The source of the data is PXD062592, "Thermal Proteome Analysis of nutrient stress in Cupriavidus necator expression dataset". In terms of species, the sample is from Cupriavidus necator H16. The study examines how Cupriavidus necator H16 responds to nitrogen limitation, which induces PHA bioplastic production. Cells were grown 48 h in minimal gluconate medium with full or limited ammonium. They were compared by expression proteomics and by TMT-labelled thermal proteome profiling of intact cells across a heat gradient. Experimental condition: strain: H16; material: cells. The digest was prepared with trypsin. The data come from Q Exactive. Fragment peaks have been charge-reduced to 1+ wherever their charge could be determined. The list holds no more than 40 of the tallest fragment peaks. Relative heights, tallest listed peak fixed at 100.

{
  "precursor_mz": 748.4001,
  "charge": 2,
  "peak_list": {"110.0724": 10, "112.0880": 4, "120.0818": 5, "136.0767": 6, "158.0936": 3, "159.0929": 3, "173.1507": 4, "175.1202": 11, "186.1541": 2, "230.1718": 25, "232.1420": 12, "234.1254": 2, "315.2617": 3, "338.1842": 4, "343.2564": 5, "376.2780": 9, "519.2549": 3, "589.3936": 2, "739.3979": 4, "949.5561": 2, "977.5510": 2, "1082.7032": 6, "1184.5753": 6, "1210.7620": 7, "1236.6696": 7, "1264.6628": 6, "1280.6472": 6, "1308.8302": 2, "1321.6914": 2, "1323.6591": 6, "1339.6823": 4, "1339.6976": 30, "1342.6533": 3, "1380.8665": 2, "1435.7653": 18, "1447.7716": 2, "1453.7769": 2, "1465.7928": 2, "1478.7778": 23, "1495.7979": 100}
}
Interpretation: [+229.1629]-LAGELLEASEGR + a sodium ion in place of a proton (+21.982 Da) (site open), 0.40
Precursor neutral mass: 1494.786 Da
What each peak is: immonium R-NH3 112.0880; y1-NH3 158.0936; y1 175.1202; tag ion 230.1718; y2 232.1420; a1 315.2617; b1 343.2564; y5 519.2549; p-H2O(2+) 739.3979; a7 949.5561; b7 977.5510; a10 1236.6696; b10 1264.6628; b11 1321.6914; p 1495.7979